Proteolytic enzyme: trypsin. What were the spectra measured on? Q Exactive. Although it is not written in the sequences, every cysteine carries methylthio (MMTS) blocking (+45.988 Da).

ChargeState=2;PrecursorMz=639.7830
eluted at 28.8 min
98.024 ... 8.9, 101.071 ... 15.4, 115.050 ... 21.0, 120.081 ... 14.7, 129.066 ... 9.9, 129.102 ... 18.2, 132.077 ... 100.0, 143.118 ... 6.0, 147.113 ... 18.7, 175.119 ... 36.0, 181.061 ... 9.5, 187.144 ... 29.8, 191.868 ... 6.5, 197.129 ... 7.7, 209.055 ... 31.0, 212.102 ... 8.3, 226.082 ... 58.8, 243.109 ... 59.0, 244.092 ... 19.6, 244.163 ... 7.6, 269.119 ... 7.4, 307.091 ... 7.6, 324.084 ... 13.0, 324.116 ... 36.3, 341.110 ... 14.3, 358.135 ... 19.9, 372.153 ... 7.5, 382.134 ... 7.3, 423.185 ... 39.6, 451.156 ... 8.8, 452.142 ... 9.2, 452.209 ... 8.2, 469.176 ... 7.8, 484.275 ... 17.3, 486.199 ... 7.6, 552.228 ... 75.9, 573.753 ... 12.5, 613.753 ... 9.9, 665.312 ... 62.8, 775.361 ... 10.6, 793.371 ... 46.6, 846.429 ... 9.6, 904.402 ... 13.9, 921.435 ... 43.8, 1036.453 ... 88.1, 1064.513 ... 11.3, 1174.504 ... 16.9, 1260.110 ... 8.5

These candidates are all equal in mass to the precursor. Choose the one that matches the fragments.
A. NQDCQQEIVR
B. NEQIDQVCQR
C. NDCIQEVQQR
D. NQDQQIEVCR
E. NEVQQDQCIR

It is D, NQDQQIEVCR. Ion types: b and y; matched: 5 for A, 3 for B, 1 for C, 11 for D and 2 for E.

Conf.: 99%
Peak identities: imm. Q = 101.071 | y_1 = 175.119 | b_2-NH3 = 226.082 | b_2 = 243.109 | internal-QD = 244.092 | y_2-NH3 = 307.091 | y_2 = 324.116 | b_3-NH3 = 341.110 | b_3 = 358.135 | internal-QDQ = 372.153 | y_3 = 423.185 | y_7-H2O^2+ = 452.209 | b_4-NH3 = 469.176 | b_4 = 486.199 | y_4 = 552.228 | y_9-H2O^2+ = 573.753 | y_5 = 665.312 | y_6-H2O = 775.361 | y_6 = 793.371 | y_7-NH3 = 904.402 | y_7 = 921.435 | y_8 = 1036.453